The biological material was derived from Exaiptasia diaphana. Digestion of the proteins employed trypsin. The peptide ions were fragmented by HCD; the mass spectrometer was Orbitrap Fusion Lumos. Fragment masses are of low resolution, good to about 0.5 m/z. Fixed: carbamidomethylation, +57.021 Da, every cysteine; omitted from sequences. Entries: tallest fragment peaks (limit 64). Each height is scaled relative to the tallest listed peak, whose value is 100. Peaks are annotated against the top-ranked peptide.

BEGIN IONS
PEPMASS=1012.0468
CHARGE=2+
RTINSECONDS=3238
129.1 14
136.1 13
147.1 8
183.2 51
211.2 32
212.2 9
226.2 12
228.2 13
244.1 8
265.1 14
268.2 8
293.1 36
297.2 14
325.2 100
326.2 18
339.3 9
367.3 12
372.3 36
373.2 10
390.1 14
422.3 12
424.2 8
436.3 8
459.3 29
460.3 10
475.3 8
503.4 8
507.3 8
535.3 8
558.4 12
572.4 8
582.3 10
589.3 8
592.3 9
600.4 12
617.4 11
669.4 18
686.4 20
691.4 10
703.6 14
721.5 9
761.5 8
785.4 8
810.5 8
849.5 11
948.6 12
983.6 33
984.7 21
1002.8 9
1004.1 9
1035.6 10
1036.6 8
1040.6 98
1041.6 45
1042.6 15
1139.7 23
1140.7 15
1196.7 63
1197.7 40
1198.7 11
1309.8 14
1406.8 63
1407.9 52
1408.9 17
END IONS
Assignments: 147.1 is y1 +K, 372.3 is y3 +PQ, 459.3 is y4 +S, 558.4 is y5 +V, 686.4 is y6 +Q, 785.4 is y7 +V, 983.6 is y9 +PT, 1040.6 is y10 +G, 1139.7 is y11 +V, 1196.7 is y12 +G, 1309.8 is y13 +I, 1406.8 is y14 +P, 293.1 is b2 +YE, 390.1 is b3 +P, 503.4 is b4 +I, 617.4 is b5 +N, 129.1 is y1-H2O, 669.4 is y6-NH3, 600.4 is b5-NH3, 810.5 is b7-NH3, 265.1 is a2, 475.3 is a4, 589.3 is a5, 373.2 is y3+i, 460.3 is y4+i, 984.7 is y9+i, 1041.6 is y10+i, 1140.7 is y11+i, 1197.7 is y12+i, 1407.9 is y14+i
Match: YEPINPIGVGPTVQVSPQK (confident)
Modifications: none
Formula: C92H147N23O28
Explained intensity: 60%
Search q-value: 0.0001
From protein: Integrin beta (A0A913WWA3)
Location: 77-95
Protein's organism: Exaiptasia diaphana
Precursor neutral mass: 2022.079 Da
Order not fixed by the main ion series: Y1-E2, P11-T12, P17-Q18